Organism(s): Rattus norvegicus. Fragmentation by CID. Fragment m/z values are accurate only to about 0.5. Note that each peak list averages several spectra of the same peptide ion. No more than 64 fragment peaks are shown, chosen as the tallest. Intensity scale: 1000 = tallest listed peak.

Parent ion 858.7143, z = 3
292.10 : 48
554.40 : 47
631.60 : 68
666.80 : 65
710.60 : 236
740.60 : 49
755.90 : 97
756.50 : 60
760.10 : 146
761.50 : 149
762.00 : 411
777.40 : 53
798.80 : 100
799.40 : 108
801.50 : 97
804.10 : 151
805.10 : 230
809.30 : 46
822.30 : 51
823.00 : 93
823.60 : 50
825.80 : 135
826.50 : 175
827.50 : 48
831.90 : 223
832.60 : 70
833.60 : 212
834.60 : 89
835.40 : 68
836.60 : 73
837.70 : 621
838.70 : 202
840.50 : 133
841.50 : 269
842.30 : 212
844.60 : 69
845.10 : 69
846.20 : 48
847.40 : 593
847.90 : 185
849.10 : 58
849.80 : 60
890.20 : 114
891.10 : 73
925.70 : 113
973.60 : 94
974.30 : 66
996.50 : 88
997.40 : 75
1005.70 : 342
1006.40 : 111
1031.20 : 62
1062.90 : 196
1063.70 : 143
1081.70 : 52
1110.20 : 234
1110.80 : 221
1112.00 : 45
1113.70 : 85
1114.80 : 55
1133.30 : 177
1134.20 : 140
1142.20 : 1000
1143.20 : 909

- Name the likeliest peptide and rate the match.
  YQGTDC[+57.0215]ALM[+15.9949]VSAHQHPATAC[+57.0215]SPR 0.99

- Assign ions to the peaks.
  b2	292.10
y11++	631.60
y12++	666.80
y13++	710.60
y14++	760.10
y21+++	762.00
y15++	833.60
y16++	890.20
y17++	925.70
y9	996.50
y18++	1005.70
y19++	1062.90
y20++	1113.70
y21++	1142.20

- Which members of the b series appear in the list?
  b2.